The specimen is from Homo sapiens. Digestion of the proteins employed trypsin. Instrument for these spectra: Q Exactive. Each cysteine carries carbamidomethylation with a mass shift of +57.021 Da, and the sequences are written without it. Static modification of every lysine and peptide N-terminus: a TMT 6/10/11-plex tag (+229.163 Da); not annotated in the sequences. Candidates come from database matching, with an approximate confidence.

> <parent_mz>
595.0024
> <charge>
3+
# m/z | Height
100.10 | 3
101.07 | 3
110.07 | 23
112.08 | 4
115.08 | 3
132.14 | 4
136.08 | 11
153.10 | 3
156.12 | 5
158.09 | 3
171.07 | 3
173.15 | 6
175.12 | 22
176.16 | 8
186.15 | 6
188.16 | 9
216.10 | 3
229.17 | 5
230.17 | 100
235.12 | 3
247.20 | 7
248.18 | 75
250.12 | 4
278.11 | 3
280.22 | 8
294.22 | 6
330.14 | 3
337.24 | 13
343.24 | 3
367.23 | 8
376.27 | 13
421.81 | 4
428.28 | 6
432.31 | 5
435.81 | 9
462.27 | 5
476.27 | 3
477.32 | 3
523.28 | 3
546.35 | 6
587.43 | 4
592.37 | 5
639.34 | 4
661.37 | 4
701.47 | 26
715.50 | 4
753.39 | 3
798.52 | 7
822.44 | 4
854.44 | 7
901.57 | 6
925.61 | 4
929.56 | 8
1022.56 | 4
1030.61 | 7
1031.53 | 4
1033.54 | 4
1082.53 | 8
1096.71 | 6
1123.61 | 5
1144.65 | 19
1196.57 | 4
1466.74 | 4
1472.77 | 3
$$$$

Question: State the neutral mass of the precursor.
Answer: 1781.985 Da, the result of (m/z minus 1.00728) times 3.

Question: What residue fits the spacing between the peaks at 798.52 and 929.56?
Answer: Observed 131.04, residue mass 131.04, matched to methionine (M).

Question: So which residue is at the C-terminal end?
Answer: R, arginine.

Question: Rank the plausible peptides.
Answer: KNPMTNYTTVR, 99%

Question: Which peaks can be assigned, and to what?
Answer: 175.12 y_1, 639.34 y_5, 753.39 y_6, 854.44 y_7, 1082.53 y_9, 1196.57 y_10, 587.43 b_1, 294.22 b_1++, 701.47 b_2, 798.52 b_3, 929.56 b_4, 1030.61 b_5, 1144.65 b_6, 901.57 a_4, 136.08 immonium Y, 230.17 intact tag

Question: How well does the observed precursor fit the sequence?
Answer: The m/z should be 595.0027 in theory, so the error is -0.6 ppm.

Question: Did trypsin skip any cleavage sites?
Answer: Missed after K1; count 1.